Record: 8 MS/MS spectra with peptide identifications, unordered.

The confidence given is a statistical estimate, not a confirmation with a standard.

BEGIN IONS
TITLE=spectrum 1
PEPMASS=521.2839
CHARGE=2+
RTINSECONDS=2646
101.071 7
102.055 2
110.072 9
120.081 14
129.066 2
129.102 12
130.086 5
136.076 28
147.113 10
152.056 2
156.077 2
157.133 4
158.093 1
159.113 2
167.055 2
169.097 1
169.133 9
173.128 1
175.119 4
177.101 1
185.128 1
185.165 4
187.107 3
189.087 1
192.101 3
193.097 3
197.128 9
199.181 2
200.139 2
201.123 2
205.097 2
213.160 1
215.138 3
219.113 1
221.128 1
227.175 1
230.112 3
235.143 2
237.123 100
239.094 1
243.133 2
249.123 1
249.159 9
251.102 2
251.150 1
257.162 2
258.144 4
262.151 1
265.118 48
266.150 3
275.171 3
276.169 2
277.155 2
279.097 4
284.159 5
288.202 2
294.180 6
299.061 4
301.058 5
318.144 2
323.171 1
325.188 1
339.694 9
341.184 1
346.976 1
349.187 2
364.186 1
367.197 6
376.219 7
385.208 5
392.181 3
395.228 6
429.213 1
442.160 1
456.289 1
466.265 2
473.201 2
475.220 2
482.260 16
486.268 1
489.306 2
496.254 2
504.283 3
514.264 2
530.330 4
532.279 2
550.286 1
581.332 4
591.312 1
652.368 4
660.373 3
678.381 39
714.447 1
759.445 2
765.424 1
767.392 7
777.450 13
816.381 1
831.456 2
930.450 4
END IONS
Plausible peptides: {"TYVPVSTFK": "99%"}
Species: Drosophila melanogaster
Fragment annotation:
a2	237.123
b2	265.118
y6	678.381
imm(Y)	136.076
y4	482.260
imm(F)	120.081
y7	777.450
y1-H2O	129.102
y1	147.113
int(VP)	197.128
y6^2	339.694
int(VP-CO)	169.133
y3	395.228
y2	294.180
y1-NH3	130.086
int(PVST)	385.208
int(PVS)	284.159
y5	581.332
int(VS)	187.107
y6-H2O	660.373
int(PVS-H2O)	266.150
int(VS-CO)	159.113
int(PVSTF)	532.279
y2-NH3	277.155
y7-H2O	759.445
y2-H2O	276.169
int(TF)	249.123
int(TF-CO)	221.128
b3	364.186
int(VS-H2O)	169.097
int(ST)	189.087

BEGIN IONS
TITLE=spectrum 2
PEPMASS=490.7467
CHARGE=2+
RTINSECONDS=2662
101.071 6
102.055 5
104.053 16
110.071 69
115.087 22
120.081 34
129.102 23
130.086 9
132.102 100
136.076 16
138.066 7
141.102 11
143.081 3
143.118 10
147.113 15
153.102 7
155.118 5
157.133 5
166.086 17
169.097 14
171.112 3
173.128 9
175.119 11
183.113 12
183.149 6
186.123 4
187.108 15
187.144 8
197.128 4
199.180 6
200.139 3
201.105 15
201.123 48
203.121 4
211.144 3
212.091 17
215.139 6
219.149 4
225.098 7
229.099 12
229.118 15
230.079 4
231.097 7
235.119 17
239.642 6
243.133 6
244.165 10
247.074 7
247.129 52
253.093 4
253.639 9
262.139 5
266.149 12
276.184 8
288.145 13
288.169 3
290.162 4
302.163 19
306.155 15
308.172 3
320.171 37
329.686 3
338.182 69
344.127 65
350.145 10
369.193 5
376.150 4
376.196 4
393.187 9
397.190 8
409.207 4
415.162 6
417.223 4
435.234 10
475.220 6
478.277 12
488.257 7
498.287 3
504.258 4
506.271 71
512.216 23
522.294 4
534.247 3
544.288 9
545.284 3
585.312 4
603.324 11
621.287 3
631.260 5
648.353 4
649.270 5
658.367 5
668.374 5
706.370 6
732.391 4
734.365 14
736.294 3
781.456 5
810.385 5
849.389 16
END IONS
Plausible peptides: {"LSHPAPMDL": "99%"}
Species: Drosophila melanogaster
Fragment annotation:
y1	132.102
b5	506.271
imm(H)	110.071
b3	338.182
int(PMD)	344.127
y2	247.129
b2	201.123
b3-H2O	320.171
int(PAPMD)	512.216
b6^2	302.163
int(HP)	235.119
b8	849.389
imm(M)	104.053
y2-H2O	229.118
int(PM-CO)	201.105
int(HPA)	306.155
b7	734.365
int(PA)	169.097
int(PM)	229.099
a5	478.277
int(PAP)	266.149
b2-H2O	183.113
int(PA-CO)	141.102
b6	603.324
b4	435.234
int(SHPA)	393.187
a2	173.128
b5^2	253.639
int(PAPM)	397.190
int(SH)	225.098
int(MD)	247.074
b5-H2O	488.257
y4	475.220
a7	706.370
int(APMD)	415.162
b6-H2O	585.312
b4-H2O	417.223

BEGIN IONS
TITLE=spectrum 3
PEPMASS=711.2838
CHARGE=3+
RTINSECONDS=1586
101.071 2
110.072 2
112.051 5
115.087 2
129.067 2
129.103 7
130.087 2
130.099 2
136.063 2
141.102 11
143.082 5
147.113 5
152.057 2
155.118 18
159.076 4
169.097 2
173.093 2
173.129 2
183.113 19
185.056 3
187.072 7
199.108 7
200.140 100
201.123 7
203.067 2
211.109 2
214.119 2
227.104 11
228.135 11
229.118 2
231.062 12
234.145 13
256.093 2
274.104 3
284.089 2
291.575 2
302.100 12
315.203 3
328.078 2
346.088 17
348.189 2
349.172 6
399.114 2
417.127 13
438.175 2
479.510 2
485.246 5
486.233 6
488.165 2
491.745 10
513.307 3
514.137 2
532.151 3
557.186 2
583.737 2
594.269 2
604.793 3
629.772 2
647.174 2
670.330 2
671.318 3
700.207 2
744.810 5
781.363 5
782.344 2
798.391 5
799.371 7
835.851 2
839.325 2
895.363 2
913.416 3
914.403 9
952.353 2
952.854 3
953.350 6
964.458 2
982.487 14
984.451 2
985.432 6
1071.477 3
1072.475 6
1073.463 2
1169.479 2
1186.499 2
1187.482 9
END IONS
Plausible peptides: {"NIDDDADDADSADQGQHN(deam)SK": "95%"}
Species: Drosophila melanogaster
Fragment annotation:
a2	200.140
int(DDD)	346.088
y2	234.145
int(DDDA)	417.127
int(DD)	231.062
int(DDA)	302.100
b2	228.135
y8	914.403
y11	1187.482
int(DA)	187.072
y1-H2O	129.103
y7	799.371
int(ID-CO)	201.123
y18^2 iso1	953.350
y3	349.172
y4	486.233
y9	985.432
y10	1072.475
y7-H2O	781.363
y1	147.113
y14^2	744.810
int(SA)	159.076
y18^2	952.854
y6	671.318
int(DS-H2O)	185.056
int(ADS)	274.104
int(DS)	203.067
y7-NH3	782.344
y12^2	629.772
int(ID)	229.118
y11-H2O	1169.479
imm(H)	110.072
imm(Q)	101.071
int(GQHN(deam))	438.175
b2-NH3	211.109
int(ADS-H2O)	256.093
y1-NH3	130.087

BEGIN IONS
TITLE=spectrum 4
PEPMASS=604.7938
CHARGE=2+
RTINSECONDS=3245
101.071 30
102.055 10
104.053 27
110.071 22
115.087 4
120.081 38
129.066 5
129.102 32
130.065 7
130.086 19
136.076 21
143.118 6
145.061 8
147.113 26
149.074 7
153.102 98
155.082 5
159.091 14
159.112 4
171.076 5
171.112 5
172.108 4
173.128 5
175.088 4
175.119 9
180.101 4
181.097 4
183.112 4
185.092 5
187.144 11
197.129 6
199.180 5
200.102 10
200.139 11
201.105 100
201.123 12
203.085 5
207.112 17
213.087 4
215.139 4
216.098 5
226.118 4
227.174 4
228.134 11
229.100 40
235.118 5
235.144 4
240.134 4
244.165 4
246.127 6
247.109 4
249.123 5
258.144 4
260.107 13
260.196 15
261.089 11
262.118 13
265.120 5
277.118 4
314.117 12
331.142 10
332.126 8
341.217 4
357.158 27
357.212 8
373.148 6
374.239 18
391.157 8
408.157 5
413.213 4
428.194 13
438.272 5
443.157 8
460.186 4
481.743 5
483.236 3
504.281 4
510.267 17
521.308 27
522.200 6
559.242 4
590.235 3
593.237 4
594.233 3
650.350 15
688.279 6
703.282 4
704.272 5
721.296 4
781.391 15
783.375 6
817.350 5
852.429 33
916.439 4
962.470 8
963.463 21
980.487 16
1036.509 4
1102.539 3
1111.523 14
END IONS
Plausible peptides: {"PMQAMEFNIK": "99%"}
Fragment annotation:
a2	201.105
b2	229.100
imm(F)	120.081
y7	852.429
y1-H2O	129.102
imm(Q)	101.071
imm(M)	104.053
b3	357.158
y4	521.308
y1	147.113
y8-NH3	963.463
y1-NH3	130.086
y3	374.239
y8	980.487
y5	650.350
y6	781.391
y2	260.196
y9	1111.523
int(FN)	262.118
int(MQ)	260.107
b4	428.194
int(AME-H2O)	314.117
int(ME)	261.089
int(NI)	228.134
int(NI-CO)	200.139
int(QA)	200.102
imm(E)	102.055
int(MQA)	331.142
int(AME)	332.126
y8-H2O	962.470
y3-NH3	357.212
int(EFN)	391.157
b6	688.279
int(MEFN)	522.200
int(EFN-H2O)	373.148
y8-H2O^2	481.743
int(EF-CO)	249.123
int(AM)	203.085
int(MEF)	408.157
b5	559.242
y4-NH3	504.281
int(AM-CO)	175.088
int(EF)	277.118
int(QAME)	460.186
int(QA-CO)	172.108

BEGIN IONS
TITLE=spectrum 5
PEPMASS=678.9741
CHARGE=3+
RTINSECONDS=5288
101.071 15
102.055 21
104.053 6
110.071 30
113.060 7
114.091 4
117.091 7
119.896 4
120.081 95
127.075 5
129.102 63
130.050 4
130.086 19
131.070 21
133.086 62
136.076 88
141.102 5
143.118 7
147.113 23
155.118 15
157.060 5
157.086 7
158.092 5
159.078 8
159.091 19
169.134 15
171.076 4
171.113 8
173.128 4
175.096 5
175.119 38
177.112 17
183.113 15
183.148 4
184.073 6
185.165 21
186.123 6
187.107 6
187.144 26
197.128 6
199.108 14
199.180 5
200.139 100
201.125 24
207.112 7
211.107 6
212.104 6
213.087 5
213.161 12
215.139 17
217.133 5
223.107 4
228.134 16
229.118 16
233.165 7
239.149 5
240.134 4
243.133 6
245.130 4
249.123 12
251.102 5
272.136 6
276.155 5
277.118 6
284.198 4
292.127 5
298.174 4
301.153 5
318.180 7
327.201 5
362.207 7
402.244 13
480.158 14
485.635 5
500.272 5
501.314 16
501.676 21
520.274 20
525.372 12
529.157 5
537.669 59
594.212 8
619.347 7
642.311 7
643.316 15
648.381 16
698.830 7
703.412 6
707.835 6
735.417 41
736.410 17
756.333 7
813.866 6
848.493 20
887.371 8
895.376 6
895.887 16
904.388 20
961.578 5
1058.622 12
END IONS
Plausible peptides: {"NIYDDEGNDLLSFVINR plus a calcium ion in place of two protons (+37.947 Da), site not determined": "90%"}
Fragment annotation:
a2	200.139
imm(F)	120.081
imm(Y)	136.076
y6	735.417
y1	175.119
imm(E)	102.055
y15^2	904.388
y7	848.493
y4	501.314
y5	648.381
b2	228.134
y15-NH3^2	895.887
y11^2	643.316
y3	402.244
y13-H2O^2	756.333
y12-H2O^2	698.830
y15-H2O^2	895.376
y2-NH3	272.136
b2-NH3	211.107
y12^2	707.835
y14-H2O^2	813.866
y8	961.578
int(VIN)	327.201
y1-NH3	158.092

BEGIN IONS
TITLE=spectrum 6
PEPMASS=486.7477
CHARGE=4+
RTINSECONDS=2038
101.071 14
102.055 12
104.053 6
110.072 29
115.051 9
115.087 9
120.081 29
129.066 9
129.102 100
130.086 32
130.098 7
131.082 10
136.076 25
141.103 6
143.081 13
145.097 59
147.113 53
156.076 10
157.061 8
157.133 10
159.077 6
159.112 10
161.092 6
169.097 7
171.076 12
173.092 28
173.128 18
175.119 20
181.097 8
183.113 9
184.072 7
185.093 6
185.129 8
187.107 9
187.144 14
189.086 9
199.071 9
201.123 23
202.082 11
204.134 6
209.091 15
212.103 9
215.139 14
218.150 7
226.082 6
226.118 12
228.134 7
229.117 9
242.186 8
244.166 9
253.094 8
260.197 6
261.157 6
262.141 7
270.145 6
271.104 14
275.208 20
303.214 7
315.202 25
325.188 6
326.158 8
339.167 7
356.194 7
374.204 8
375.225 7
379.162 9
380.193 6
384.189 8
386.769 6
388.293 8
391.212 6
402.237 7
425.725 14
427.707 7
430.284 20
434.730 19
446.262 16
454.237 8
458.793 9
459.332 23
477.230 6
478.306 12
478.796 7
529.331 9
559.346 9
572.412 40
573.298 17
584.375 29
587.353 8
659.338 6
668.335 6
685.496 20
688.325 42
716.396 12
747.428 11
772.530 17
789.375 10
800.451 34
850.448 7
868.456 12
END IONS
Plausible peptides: {"KTSHVDLSVSTTN(deam)GNSPAK": "90%"}
Species: Drosophila melanogaster
Fragment annotation:
y1-H2O	129.102
y1	147.113
y7	688.325
y1-NH3	130.086
imm(H)	110.072
y3	315.202
y2-NH3	201.123
b8^2	434.730
y6	573.298
b8-H2O^2	425.725
b8	868.456
y8	789.375
b6-NH3^2	326.158
b4	454.237
b8-H2O	850.448
y2	218.150
y4	402.237
b6	668.335
b7^2	391.212

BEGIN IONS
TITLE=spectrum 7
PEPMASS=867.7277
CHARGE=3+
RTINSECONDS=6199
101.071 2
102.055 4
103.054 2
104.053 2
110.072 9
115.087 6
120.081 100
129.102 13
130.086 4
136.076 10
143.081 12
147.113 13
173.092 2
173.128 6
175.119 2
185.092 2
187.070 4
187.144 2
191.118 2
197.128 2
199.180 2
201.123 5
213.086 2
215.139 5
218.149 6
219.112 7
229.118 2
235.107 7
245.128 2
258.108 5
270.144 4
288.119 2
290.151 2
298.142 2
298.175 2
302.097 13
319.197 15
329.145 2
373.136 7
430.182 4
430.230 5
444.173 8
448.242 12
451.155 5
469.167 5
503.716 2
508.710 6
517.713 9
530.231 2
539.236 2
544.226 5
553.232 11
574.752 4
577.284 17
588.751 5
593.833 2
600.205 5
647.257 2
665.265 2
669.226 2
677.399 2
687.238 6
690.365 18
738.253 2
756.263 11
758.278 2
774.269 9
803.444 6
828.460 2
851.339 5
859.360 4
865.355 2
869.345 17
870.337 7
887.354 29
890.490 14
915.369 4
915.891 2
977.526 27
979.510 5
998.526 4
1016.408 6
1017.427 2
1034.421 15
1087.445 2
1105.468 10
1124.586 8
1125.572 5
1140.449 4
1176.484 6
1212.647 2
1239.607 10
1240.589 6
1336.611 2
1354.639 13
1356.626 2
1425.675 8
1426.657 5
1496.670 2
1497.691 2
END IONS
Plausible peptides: {"Q(deam)SHDMSSLFAAADDFSSLLEETAK": "99%"}
Species: Drosophila melanogaster
Fragment annotation:
imm(F)	120.081
b8	887.354
y9	977.526
y6	690.365
y5	577.284
b8-H2O	869.345
b9	1034.421
y3	319.197
y8	890.490
y1-H2O	129.102
y1	147.113
int(ADD)	302.097
y12	1354.639
int(AA)	143.081
y4	448.242
b10^2	553.232
b7-H2O	756.263
b10	1105.468
y11	1239.607
imm(H)	110.072
b7	774.269
b9^2	517.713
y10	1124.586
y13	1425.675
b8^2	444.173
int(AADD)	373.136
int(FA)	219.112
int(FS)	235.107
b8-NH3	870.337
b6	687.238
int(AA-CO)	115.087
y7	803.444
b9-H2O^2	508.710
b11	1176.484
b9-H2O	1016.408
y2	218.149
b4-H2O	451.155
b4	469.167
b5	600.205
y2-NH3	201.123
y4-H2O	430.230
b11^2	588.751
int(AAD)	258.108
b10-H2O^2	544.226
a1	102.055
int(AD)	187.070
y1-NH3	130.086
a8	859.360
int(AAAD)	329.145
b6-H2O	669.226
imm(M)	104.053
int(FA-CO)	191.118
b10-H2O	1087.445
int(TA)	173.092
y12-H2O	1336.611
int(FAA)	290.151

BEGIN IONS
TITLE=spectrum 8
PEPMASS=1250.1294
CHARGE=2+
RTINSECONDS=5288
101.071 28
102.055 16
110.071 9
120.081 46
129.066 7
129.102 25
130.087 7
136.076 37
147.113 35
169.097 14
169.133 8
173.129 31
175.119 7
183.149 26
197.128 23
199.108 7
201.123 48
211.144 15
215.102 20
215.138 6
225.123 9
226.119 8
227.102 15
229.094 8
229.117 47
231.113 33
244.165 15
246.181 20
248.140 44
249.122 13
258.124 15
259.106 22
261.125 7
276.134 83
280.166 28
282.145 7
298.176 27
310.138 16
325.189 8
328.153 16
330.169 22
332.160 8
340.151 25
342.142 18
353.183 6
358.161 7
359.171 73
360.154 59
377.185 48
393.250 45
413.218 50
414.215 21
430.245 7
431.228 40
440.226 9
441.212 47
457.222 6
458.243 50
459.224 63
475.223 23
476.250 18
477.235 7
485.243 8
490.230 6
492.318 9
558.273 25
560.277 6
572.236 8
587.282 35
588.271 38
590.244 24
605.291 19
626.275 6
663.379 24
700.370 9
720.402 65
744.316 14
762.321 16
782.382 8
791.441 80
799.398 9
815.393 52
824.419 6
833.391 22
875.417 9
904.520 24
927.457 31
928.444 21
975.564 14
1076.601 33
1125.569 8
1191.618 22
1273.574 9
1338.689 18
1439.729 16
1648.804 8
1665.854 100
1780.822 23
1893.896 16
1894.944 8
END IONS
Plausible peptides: {"QFTVELDPETFDTAIAGGNVFVK via the M+1 peak": "99%"}
Species: Drosophila melanogaster
Fragment annotation:
y16	1665.854
b2	276.134
y8	791.441
b3-H2O	359.171
y7	720.402
b4-NH3	459.224
b3-NH3	360.154
b7-H2O	815.393
b4-H2O	458.243
b3	377.185
int(TV)	201.123
int(VE)	229.117
imm(F)	120.081
y3	393.250
a2	248.140
b5-NH3	588.271
b5-H2O	587.282
y1	147.113
int(FT-H2O)	231.113
y11	1076.601
int(TV-CO)	173.129
a1	101.071
int(ELD-H2O)	340.151
y1-H2O	129.102
int(PETFD)	590.244
y9	904.520
y6	663.379
b7	833.391
y12	1191.618
b2-NH3	259.106
y2	246.181
b5	605.291
y13	1338.689
b4	476.250
y14	1439.729
int(PET-H2O)	310.138
imm(E)	102.055
int(PET)	328.153
b2-H2O	258.124
int(PE)	227.102
y10	975.564
int(FT)	249.122
y4	492.318
b6-H2O	700.370
y16-NH3	1648.804
int(GGN)	229.094
y1-NH3	130.087
int(PE-CO)	199.108
int(FTVE)	477.235
int(ELD)	358.161
int(AG)	129.066
y16-H2O^2	824.419

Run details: Derived from Drosophila melanogaster. Proteolysis was carried out with trypsin. Note that the data were acquired on Q Exactive with HCD fragmentation.